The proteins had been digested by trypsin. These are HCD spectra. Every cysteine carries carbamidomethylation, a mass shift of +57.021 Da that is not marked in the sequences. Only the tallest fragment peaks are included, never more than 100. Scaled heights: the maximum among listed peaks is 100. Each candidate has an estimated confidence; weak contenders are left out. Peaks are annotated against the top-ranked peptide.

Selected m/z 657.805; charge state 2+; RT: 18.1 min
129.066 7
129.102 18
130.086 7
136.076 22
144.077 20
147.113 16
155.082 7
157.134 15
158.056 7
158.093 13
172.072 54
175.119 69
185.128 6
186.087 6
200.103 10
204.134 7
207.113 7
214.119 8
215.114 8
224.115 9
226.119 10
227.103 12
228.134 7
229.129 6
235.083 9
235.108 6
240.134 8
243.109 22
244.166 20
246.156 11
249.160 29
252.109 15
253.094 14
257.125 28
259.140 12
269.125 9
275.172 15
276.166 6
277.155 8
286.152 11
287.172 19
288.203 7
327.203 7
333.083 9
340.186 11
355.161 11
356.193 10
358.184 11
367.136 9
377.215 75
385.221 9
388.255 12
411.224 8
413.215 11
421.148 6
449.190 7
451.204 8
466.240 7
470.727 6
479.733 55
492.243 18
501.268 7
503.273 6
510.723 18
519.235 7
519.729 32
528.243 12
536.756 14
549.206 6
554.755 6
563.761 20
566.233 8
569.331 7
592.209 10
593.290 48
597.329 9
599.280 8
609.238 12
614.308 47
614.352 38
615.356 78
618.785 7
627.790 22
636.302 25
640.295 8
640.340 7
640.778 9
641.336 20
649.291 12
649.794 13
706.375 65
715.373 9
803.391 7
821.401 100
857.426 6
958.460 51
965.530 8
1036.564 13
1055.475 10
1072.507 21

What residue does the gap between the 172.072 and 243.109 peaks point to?
A residue mass of 71.037, that of alanine (A), matches the observed gap of 71.037.

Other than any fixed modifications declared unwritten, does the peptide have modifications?
Yes, this peptide has carbamylation on the N-terminus.

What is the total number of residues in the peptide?
The peptide is 12 residues long.

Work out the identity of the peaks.
* 144.077 = a2
* 158.093 = y1-NH3
* 172.072 = b2
* 175.119 = y1
* 186.087 = int(AN)
* 215.114 = a3
* 224.115 = int(NH-CO)
* 243.109 = b3
* 252.109 = int(NH)
* 253.094 = int(HD)
* 257.125 = int(AAN)
* 259.140 = y2-NH3
* 276.166 = y2
* 367.136 = int(NHD)
* 377.215 = y3
* 470.727 = y8-H2O^2+
* 479.733 = y8^2+
* 492.243 = y4
* 528.243 = y9-NH3^2+
* 536.756 = y9^2+
* 563.761 = y10-NH3^2+
* 592.209 = b6-NH3
* 593.290 = y5
* 599.280 = y11-NH3^2+
* 609.238 = b6
* 649.291 = parent-NH3^2+
* 649.794 = parent-NH3^2+ 13C
* 706.375 = y6
* 803.391 = y7-H2O
* 821.401 = y7
* 958.460 = y8
* 1055.475 = y9-NH3
* 1072.507 = y9

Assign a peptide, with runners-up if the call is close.
(+43.01)-GAANHDLTDTTR
ID confidence: secure, 99%

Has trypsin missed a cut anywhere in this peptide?
None were missed.

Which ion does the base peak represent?
The annotation at m/z 821.401 is y7, which stands for the last 7 residues (DLTDTTR), charge 1+.

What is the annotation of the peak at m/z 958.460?
The signal at m/z 958.460 is annotated y8: the last 8 residues (HDLTDTTR), charge 1+.

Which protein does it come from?
DISP complex protein LRCH3 (LRCH3, Q96II8), residues 75 to 86.